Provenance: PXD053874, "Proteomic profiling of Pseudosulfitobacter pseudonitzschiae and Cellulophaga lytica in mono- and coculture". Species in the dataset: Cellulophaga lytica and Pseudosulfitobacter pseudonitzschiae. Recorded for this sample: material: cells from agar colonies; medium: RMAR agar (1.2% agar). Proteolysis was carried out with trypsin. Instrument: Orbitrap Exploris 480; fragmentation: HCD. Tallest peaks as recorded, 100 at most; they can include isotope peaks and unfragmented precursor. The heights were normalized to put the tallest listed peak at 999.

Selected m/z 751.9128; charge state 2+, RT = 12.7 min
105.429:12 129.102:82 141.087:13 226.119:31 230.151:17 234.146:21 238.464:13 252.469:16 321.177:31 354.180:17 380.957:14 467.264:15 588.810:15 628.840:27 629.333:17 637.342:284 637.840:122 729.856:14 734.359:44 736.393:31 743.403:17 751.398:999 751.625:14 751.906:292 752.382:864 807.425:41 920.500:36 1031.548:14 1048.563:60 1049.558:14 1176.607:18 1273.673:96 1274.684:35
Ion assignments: 234.146 = y2 +SK; 321.177 = y3 +S; 736.393 = y7; 807.425 = y8 +A; 920.500 = y9 +L; 1048.563 = y10 +Q; 1176.607 = y11 +Q; 588.810 = y11 2+; 1273.673 = y12 +P; 637.342 = y12 2+; 230.151 = b2 +TK; 129.102 = y1-H2O; 1031.548 = y10-NH3; 628.840 = y12-NH3 2+; 743.403 = parent-NH3 2+; 226.119 = int. PQ; 354.180 = int. PQQ; 467.264 = int. PQQL; 637.840 = y12 2+ M+1; 1049.558 = y10 M+1; 1274.684 = y12 M+1
Best match: TKPQQLASNTISSK
Match confidence: very high, 99%
Modified residues: none
Elemental formula: C63H111N19O23
Error: +0.7 ppm
Backbone bonds with an ion: 8 of 13
Organism: Cellulophaga lytica
Observed mass: 1501.811 Da